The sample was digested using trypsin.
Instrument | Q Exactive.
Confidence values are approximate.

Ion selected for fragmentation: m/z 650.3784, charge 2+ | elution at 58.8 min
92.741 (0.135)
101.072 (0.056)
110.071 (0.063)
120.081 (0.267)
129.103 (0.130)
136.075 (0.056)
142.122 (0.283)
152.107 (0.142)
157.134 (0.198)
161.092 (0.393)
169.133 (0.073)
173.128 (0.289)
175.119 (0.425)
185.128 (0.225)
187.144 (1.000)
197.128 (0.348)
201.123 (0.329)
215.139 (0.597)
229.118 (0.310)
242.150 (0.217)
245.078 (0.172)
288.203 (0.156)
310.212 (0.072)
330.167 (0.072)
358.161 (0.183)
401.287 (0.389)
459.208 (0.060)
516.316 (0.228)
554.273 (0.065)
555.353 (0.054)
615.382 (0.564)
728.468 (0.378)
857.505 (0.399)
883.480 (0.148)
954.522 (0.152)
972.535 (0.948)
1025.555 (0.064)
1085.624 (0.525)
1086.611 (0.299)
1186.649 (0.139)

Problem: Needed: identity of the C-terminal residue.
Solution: Arginine, i.e. R.

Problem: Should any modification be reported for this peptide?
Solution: No.

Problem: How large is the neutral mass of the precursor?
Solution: In daltons, 1298.742, from (m/z − 1.00728) × 2.

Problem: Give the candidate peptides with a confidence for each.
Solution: {"LTIDEIVDLIR": "99%"}

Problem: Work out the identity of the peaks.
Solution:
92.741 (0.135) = unknown
101.072 (0.056) = unknown
110.071 (0.063) = unknown
120.081 (0.267) = unknown
129.103 (0.130) = unknown
136.075 (0.056) = unknown
142.122 (0.283) = unknown
152.107 (0.142) = unknown
157.134 (0.198) = unknown
161.092 (0.393) = unknown
169.133 (0.073) = unknown
173.128 (0.289) = unknown
175.119 (0.425) = y1
185.128 (0.225) = unknown
187.144 (1.000) = a2
197.128 (0.348) = b2-H2O
201.123 (0.329) = ID-CO internal
215.139 (0.597) = b2
229.118 (0.310) = ID internal
242.150 (0.217) = unknown
245.078 (0.172) = DE internal
288.203 (0.156) = y2
310.212 (0.072) = b3-H2O
330.167 (0.072) = TID internal
358.161 (0.183) = IDE internal
401.287 (0.389) = y3
459.208 (0.060) = TIDE internal
516.316 (0.228) = y4
554.273 (0.065) = unknown
555.353 (0.054) = unknown
615.382 (0.564) = y5
728.468 (0.378) = y6
857.505 (0.399) = y7
883.480 (0.148) = unknown
954.522 (0.152) = y8-H2O
972.535 (0.948) = y8
1025.555 (0.064) = unknown
1085.624 (0.525) = y9
1086.611 (0.299) = unknown
1186.649 (0.139) = unknown

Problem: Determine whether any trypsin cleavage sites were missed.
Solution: No site was missed.

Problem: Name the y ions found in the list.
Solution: y1, y2, y3, y4, y5, y6, y7, y8 and y9.

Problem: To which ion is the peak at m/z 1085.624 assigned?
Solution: m/z: 1085.624 | Ion: y9 | Description: the last 9 residues (IDEIVDLIR), charge 1+